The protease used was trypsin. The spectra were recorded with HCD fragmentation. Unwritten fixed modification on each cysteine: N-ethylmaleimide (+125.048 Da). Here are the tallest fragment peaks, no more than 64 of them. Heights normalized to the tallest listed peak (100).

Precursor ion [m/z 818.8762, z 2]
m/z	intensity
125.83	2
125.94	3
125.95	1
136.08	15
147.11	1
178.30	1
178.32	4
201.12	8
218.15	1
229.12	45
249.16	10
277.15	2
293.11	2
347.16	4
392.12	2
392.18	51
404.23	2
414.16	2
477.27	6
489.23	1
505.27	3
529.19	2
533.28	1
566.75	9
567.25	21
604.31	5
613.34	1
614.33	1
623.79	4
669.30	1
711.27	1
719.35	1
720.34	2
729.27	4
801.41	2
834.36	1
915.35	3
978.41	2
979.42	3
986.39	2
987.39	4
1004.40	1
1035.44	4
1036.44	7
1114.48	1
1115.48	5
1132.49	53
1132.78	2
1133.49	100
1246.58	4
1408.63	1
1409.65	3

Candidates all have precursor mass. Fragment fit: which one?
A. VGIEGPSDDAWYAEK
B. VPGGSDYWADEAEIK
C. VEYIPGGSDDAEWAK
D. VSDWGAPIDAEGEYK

Result: C, VEYIPGGSDDAEWAK. Number of matched b and y ions: 1 for A, 1 for B, 14 for C and 1 for D.

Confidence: 99%
Marked peaks: imm Y (136.08), y1 (147.11), a2 (201.12), y2 (218.15), b2 (229.12), YI-CO internal (249.16), YI internal (277.15), EY internal (293.11), b3 (392.18), y3 (404.23), PGGSD internal (414.16), a4 (477.27), b4 (505.27), PGGSDD internal (529.19), y4 (533.28), y11++ (566.75), y5 (604.31), y7 (834.36), y9 (978.41), y10 (1035.44), y11-H2O (1114.48), y11 (1132.49), y13 (1408.63)